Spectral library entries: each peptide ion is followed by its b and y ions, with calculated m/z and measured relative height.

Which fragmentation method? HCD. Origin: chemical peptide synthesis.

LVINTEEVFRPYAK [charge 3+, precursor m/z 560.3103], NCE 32
147.113 ... 30 <y1+>
213.160 ... 100 <b2+>
218.150 ... 12 <y2+>
317.687 ... 1 <y5++>
326.244 ... 3 <b3+>
381.213 ... 2 <y3+>
440.287 ... 1 <b4+>
440.756 ... 6 <y7++>
478.266 ... 31 <y4+>
505.277 ... 4 <y8++>
569.798 ... 10 <y9++>
620.322 ... 36 <y10++>
634.367 ... 15 <y5+>
677.344 ... 59 <y11++>
733.886 ... 94 <y12++>
781.436 ... 34 <y6+>
783.420 ... 14 <y13++>
880.504 ... 21 <y7+>
1009.547 ... 33 <y8+>
1138.589 ... 25 <y9+>
1239.637 ... 22 <y10+>
1353.680 ... 7 <y11+>

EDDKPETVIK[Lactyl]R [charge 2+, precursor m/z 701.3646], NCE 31
175.119 ... 12 <y1+>
245.077 ... 2 <b2+>
360.104 ... 4 <b3+>
375.235 ... 3 <y2+>
457.769 ... 9 <y7++>
488.199 ... 3 <b4+>
488.319 ... 5 <y3+>
521.816 ... 9 <y8++>
579.330 ... 9 <y9++>
585.251 ... 2 <b5+>
587.388 ... 5 <y4+>
636.843 ... 2 <y10++>
688.435 ... 9 <y5+>
714.294 ... 1 <b6+>
815.342 ... 1 <b7+>
817.478 ... 6 <y6+>
914.410 ... 1 <b8+>
914.531 ... 100 <y7+>
1027.494 ... 1 <b9+>
1042.625 ... 1 <y8+>
1157.652 ... 1 <y9+>
1227.610 ... 1 <b10+>

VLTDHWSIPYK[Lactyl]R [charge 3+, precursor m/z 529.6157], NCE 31
175.119 ... 19 <y1+>
213.160 ... 17 <b2+>
269.653 ... 1 <y3++>
318.179 ... 41 <y4++>
374.721 ... 2 <y5++>
375.235 ... 6 <y2+>
418.237 ... 2 <y6++>
420.206 ... 2 <b7++>
429.234 ... 1 <b4+>
538.298 ... 19 <y3+>
566.293 ... 2 <b5+>
579.806 ... 8 <y8++>
635.351 ... 100 <y4+>
637.320 ... 8 <y9++>
687.844 ... 13 <y10++>
744.386 ... 11 <y11++>
748.435 ... 8 <y5+>
752.373 ... 3 <b6+>
835.467 ... 25 <y6+>
839.405 ... 16 <b7+>
952.489 ... 3 <b8+>
1021.547 ... 12 <y7+>
1158.605 ... 1 <y8+>

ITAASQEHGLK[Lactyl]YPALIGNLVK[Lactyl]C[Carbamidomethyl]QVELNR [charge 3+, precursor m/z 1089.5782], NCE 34
175.119 ... 45 <y1+>
215.139 ... 18 <b2+>
289.162 ... 25 <y2+>
357.213 ... 12 <b4+>
402.246 ... 37 <y3+>
531.289 ... 36 <y4+>
604.817 ... 28 <b11++>
630.357 ... 26 <y5+>
686.349 ... 16 <b12++>
734.875 ... 19 <b13++>
758.416 ... 35 <y6+>
770.394 ... 32 <b14++>
838.405 ... 15 <b8+>
895.427 ... 22 <b9+>
1008.511 ... 36 <b10+>
1208.627 ... 77 <b11+>
1371.690 ... 100 <b12+>
1501.779 ... 20 <y12+>
1539.780 ... 20 <b14+>

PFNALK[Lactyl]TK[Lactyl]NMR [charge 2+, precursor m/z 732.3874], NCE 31
175.119 ... 32 <y1+>
245.128 ... 52 <b2+>
306.159 ... 13 <y2+>
359.171 ... 80 <b3+>
420.202 ... 17 <y3+>
430.208 ... 63 <b4+>
461.245 ... 7 <y6++>
517.787 ... 2 <y7++>
543.293 ... 12 <b5+>
610.327 ... 1 <y9++>
620.318 ... 20 <y4+>
683.861 ... 2 <y10++>
721.366 ... 82 <y5+>
743.409 ... 8 <b6+>
844.456 ... 2 <b7+>
921.482 ... 100 <y6+>
1034.566 ... 80 <y7+>
1105.603 ... 48 <y8+>
1158.615 ... 1 <b9+>
1219.646 ... 91 <y9+>
1366.715 ... 29 <y10+>

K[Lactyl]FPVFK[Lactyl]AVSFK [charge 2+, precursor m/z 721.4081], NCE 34
147.113 ... 8 <y1+>
294.181 ... 6 <y2+>
348.192 ... 22 <b2+>
381.213 ... 15 <y3+>
445.245 ... 4 <b3+>
446.252 ... 2 <b6++>
449.755 ... 2 <y7++>
480.282 ... 11 <y4+>
499.289 ... 1 <y8++>
544.313 ... 18 <b4+>
547.816 ... 25 <y9++>
551.319 ... 18 <y5+>
621.350 ... 2 <y10++>
691.381 ... 1 <b5+>
751.435 ... 16 <y6+>
898.503 ... 47 <y7+>
997.572 ... 16 <y8+>
1094.625 ... 100 <y9+>
1241.693 ... 4 <y10+>

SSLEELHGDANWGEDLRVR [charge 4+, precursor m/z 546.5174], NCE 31
175.071 ... 61 <b2+>
175.119 ... 12 <y1+>
272.190 ... 83 <y4++>
274.187 ... 4 <y2+>
329.703 ... 3 <y5++>
382.200 ... 1 <y9+++>
422.735 ... 3 <y7++>
444.221 ... 4 <y11+++>
463.229 ... 4 <y12+++>
508.915 ... 46 <y13+++>
543.373 ... 1 <y4+>
572.797 ... 3 <y9++>
589.624 ... 19 <y15+++>
608.315 ... 25 <y10++>
632.638 ... 56 <y16+++>
658.399 ... 7 <y5+>
659.325 ... 7 <b6+>
665.829 ... 19 <y11++>
670.317 ... 81 <b18+++>
670.333 ... 81 <y17+++>
694.339 ... 100 <y12++>
699.343 ... 6 <y18+++>
762.869 ... 88 <y13++>
819.411 ... 19 <y14++>
883.932 ... 21 <y15++>
1039.469 ... 1 <b10+>
1387.671 ... 2 <y12+>

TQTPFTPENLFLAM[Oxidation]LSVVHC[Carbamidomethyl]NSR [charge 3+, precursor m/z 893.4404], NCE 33
175.119 ... 31 <y1+>
230.114 ... 100 <b2+>
331.161 ... 31 <b3+>
376.194 ... 8 <y3+>
676.330 ... 5 <b6+>

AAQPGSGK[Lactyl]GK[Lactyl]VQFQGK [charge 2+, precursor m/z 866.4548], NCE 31
143.081 ... 25 <b2+>
147.113 ... 5 <y1+>
204.134 ... 29 <y2+>
271.140 ... 18 <b3+>
332.193 ... 13 <y3+>
368.193 ... 3 <b4+>
425.214 ... 1 <b5+>
479.261 ... 22 <y4+>
482.267 ... 1 <y8++>
512.246 ... 2 <b6+>
513.764 ... 1 <b10++>
569.268 ... 2 <b7+>
607.320 ... 17 <y5+>
610.835 ... 1 <y10++>
654.351 ... 1 <y11++>
682.862 ... 3 <y12++>
706.388 ... 18 <y6+>
731.388 ... 100 <y13++>
769.384 ... 5 <b8+>
795.418 ... 2 <y14++>
826.405 ... 1 <b9+>
906.504 ... 4 <y7+>
963.526 ... 20 <y8+>
1026.521 ... 2 <b10+>
1125.590 ... 2 <b11+>
1163.642 ... 3 <y9+>
1220.663 ... 8 <y10+>
1307.695 ... 6 <y11+>
1364.717 ... 7 <y12+>
1400.717 ... 1 <b13+>
1461.770 ... 38 <y13+>
1528.775 ... 1 <b14+>
1589.828 ... 1 <y14+>

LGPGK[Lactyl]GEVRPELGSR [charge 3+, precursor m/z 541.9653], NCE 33
171.113 ... 7 <b2+>
175.119 ... 9 <y1+>
268.166 ... 2 <b3+>
319.172 ... 2 <y3+>
325.187 ... 1 <b4+>
329.680 ... 2 <y6++>
407.730 ... 3 <y7++>
432.257 ... 6 <y4+>
457.264 ... 33 <y8++>
521.786 ... 4 <y9++>
525.303 ... 1 <b5+>
550.296 ... 64 <y10++>
561.299 ... 1 <y5+>
596.820 ... 1 <b11++>
650.354 ... 29 <y11++>
658.352 ... 13 <y6+>
678.865 ... 100 <y12++>
727.392 ... 59 <y13++>
755.902 ... 73 <y14++>
913.521 ... 1 <y8+>

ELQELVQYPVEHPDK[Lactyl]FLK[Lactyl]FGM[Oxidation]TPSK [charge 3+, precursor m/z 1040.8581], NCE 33
147.113 ... 34 <y1+>
234.145 ... 16 <y2+>
243.134 ... 44 <b2+>
331.198 ... 100 <y3+>
371.193 ... 85 <b3+>
432.245 ... 37 <y4+>
500.235 ... 57 <b4+>
579.281 ... 13 <y5+>
613.319 ... 33 <b5+>
636.302 ... 39 <y6+>
712.388 ... 12 <b6+>
783.371 ... 36 <y7+>
828.421 ... 8 <y13++>
896.951 ... 16 <y14++>
983.487 ... 30 <y8+>
1059.532 ... 94 <y17++>
1096.571 ... 16 <y9+>
1141.064 ... 49 <y18++>
1205.093 ... 8 <y19++>
1254.628 ... 34 <y20++>
1311.170 ... 9 <y21++>
1443.755 ... 17 <y11+>
1655.835 ... 59 <y13+>
1792.894 ... 9 <y14+>

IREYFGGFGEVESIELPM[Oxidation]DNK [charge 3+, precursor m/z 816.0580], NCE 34
147.113 ... 10 <y1+>
261.156 ... 100 <y2+>
376.183 ... 2 <y3+>
523.218 ... 1 <y4+>
562.298 ... 2 <b4+>
578.775 ... 2 <b10++>
620.271 ... 25 <y5+>
692.830 ... 2 <b12++>
709.367 ... 4 <b5+>
733.355 ... 7 <y6+>
766.388 ... 15 <b6+>
823.410 ... 7 <b7+>
862.398 ... 10 <y7+>
962.478 ... 2 <b17++>
970.478 ... 8 <b8+>
975.482 ... 3 <y8+>
1027.500 ... 7 <b9+>
1062.514 ... 3 <y9+>
1156.542 ... 29 <b10+>
1255.611 ... 4 <b11+>
1384.653 ... 4 <b12+>
1713.812 ... 2 <b15+>